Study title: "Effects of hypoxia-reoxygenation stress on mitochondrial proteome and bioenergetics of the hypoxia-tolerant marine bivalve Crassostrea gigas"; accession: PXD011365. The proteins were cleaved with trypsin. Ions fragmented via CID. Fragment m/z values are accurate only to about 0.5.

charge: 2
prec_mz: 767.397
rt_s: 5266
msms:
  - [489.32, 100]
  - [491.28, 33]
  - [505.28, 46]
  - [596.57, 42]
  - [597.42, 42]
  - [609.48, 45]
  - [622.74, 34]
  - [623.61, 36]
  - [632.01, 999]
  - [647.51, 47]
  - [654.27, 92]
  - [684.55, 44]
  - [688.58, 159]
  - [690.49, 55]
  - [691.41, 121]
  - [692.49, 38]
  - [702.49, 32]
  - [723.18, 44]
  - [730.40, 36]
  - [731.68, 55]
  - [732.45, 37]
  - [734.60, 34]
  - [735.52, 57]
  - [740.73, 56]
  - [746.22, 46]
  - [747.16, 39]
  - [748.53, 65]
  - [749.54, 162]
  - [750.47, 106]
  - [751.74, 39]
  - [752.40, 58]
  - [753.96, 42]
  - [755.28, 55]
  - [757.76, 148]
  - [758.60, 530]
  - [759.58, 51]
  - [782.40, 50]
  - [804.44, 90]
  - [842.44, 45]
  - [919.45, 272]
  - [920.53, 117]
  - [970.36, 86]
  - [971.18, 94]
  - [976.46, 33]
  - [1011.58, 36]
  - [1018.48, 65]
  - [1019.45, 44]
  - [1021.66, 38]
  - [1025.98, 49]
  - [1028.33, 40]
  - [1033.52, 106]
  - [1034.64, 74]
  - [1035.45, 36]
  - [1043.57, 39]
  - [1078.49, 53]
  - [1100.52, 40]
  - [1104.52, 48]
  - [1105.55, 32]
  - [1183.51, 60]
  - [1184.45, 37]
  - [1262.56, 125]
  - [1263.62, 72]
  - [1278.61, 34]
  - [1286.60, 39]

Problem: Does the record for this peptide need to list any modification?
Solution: No.

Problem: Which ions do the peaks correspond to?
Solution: 632.01 -> y10^2; 758.60 -> precursor-H2O^2; 919.45 -> y7; 688.58 -> y11^2; 1262.56 -> y10; 920.53 -> y7+i; 654.27 -> y5; 1263.62 -> y10+i; 1018.48 -> y8; 752.40 -> b7; 782.40 -> y6; 1019.45 -> y8+i; 1100.52 -> b10; 1043.57 -> b9; 1286.60 -> b11; 491.28 -> y4

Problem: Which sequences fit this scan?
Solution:
1. ASLPFVHQYGWTK (0.99)

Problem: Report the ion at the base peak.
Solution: Ion: y10^2. m/z: 632.01. Corresponds to the last 10 residues (PFVHQYGWTK), charge 2+.

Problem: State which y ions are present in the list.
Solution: y4, y5, y6, y7, y8, y10 and y11.

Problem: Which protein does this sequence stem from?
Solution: Neuron navigator 2 (CGI_10023552, K1QVV9), residues 1862 to 1874; number of other genes with the same peptide: 4.

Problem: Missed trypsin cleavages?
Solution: Count: 0.